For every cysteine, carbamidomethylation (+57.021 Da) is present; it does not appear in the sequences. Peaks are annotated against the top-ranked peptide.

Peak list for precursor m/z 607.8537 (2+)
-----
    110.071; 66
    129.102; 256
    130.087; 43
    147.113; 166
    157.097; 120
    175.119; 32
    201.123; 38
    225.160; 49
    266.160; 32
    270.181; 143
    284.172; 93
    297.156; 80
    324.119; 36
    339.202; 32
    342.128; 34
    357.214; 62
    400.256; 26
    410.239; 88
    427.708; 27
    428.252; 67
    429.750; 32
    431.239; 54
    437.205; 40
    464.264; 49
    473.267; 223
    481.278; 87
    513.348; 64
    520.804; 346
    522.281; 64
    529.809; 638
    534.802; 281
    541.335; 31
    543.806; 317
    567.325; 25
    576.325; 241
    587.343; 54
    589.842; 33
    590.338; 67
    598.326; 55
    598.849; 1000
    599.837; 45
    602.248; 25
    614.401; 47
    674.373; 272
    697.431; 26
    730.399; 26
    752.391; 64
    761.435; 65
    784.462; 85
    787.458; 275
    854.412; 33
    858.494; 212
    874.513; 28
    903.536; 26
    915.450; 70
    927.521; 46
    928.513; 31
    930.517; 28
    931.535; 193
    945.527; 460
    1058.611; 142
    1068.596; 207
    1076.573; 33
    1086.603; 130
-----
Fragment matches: y(1) +K 147.11 | y(2) +H 284.17 | y(3) +F 431.24 | y(4) +R 587.34 | y(5) +S 674.37 | y(6) +L 787.46 | y(7) +A 858.49 | y(7)^2+ 429.75 | y(8) +S 945.53 | y(8)^2+ 473.27 | y(9) +L 1058.61 | y(9)^2+ 529.81 | b(2) +GV 157.10 | b(3) +L 270.18 | b(4) +S 357.21 | b(5) +A 428.25 | b(6) +L 541.34 | b(8) +SR 784.46 | b(9) +F 931.54 | b(10) +H 1068.60 | b(10)^2+ 534.80 | y(1)-NH3 130.09 | y(2)-H2O 266.16 | y(8)-H2O 927.52 | y(8)-H2O^2+ 464.26 | y(9)-H2O^2+ 520.80 | b(4)-H2O 339.20 | b(5)-H2O 410.24 | a(2) 129.10 | a(5) 400.26 | a(9) 903.54 | precursor-H2O^2+ 598.85 | internal-LS 201.12 | immonium H 110.07
Top candidate: GVLSALSRFHK
Estimated probability: 99%
Modifications: none
Molecular formula: C55H91N17O14
Error: -0.2 ppm
Neutral mass: 1213.693 Da
Order not fixed by the main ion series: G1-V2

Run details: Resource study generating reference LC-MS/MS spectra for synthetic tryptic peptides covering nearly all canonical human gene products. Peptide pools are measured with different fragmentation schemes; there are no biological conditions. The sample: run type: standard. The data were collected using HCD fragmentation. Sample: chemically synthesised peptides.